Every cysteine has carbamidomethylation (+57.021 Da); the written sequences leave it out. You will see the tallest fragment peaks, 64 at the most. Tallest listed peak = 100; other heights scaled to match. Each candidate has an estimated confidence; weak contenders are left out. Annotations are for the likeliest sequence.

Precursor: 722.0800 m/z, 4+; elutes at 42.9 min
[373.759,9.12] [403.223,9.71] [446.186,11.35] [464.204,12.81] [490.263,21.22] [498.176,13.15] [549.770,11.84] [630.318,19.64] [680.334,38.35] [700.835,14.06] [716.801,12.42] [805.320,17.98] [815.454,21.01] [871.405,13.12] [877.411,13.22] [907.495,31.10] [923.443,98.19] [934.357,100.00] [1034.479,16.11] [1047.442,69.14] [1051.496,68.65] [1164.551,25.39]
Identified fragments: 403.223 is y3, 490.263 is y4, 680.334 is y5, 923.443 is y7, 1051.496 is y8, 805.320 is b6, 934.357 is b7, 1047.442 is b8, 1034.479 is y8-17, 446.186 is b3-18
Interpretation: HYYPDEELITSDEELQGWW[Trp->Kynurenin]SEVR
Certainty: 0.40
Precursor neutral mass: 2884.291 Da

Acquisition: The origin of the sample is Arabidopsis thaliana. Recorded for this sample: strain: Col-0; time: 2.5 weeks growth; medium: soil, 16 hour photoperiod. The digesting enzyme was trypsin. The data come from Q Exactive.